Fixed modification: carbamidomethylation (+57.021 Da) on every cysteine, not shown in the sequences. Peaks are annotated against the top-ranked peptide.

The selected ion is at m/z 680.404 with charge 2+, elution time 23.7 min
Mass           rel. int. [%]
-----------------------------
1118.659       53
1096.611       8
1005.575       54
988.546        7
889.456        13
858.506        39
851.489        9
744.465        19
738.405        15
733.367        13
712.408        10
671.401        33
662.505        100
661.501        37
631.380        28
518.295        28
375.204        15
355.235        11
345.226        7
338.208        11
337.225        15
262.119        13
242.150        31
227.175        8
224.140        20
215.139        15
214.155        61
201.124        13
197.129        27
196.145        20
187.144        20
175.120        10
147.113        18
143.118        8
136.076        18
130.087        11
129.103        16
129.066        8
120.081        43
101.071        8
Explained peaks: y1 +K (147.113) | y5 (518.295) | y6 +L (631.380) | y7 +L (744.465) | y8 +N (858.506) | y9 +F (1005.575) | y10 +I (1118.659) | b2 +QI (242.150) | b3 +I (355.235) | y1-H2O (129.103) | y1-NH3 (130.087) | y9-NH3 (988.546) | b2-H2O (224.140) | b3-H2O (337.225) | b3-NH3 (338.208) | b6-NH3 (712.408) | b10-H2O (1096.611) | a1 (101.071) | a2 (214.155) | prec-H2O 2+ (671.401) | internal LS (201.124) | internal II (227.175) | internal FN (262.119) | internal IFN (375.204) | Imm-F (120.081)
Call: QIIFNLLSNAVK
Posterior probability: 0.99
Bonds covered: 7 of 11; Source protein: histidine kinase (VC_1831, Q9KR16); Residues: 475-486

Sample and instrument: The sample was sourced from Vibrio cholerae O1 biovar El Tor str. N16961. Conditions of this sample: strain: N16961; material: membrane fraction; fraction: gel band 10. Cleaved with trypsin. The mass spectrometer was Orbitrap Fusion Lumos.